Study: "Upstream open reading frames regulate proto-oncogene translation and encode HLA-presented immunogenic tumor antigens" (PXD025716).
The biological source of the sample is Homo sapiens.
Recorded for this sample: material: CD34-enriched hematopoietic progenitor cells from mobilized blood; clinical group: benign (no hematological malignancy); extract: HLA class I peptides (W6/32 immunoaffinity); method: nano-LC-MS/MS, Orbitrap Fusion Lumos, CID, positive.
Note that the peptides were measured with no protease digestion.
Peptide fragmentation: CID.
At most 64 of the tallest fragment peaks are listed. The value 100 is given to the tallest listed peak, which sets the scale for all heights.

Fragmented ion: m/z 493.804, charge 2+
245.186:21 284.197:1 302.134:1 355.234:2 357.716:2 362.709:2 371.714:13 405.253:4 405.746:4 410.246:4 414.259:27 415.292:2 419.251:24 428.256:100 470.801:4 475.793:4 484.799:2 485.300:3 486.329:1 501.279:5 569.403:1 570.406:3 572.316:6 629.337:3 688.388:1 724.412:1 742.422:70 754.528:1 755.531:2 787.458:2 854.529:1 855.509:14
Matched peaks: 245.186: y2, 415.292: y4, 486.329: y5, 501.279: b5, 572.316: b6, 629.337: b7, 742.422: b8, 371.714: b8++, 855.509: b9, 428.256: b9++, 724.412: b8-H2O, 362.709: b8-H2O++, 419.251: b9-H2O++, 484.799: prec-H2O++, 284.197: int(GLL), 355.234: int(IAGL)
Candidates: {"GRSSIAGLLL": "good", "GRSVTAGIII": "speculative"}
The evidence is split between these peptides.
PTMs: none; Molecular formula: C43H79N13O13; Backbone bonds with an ion: 5 of 9; Protein's organism: Homo sapiens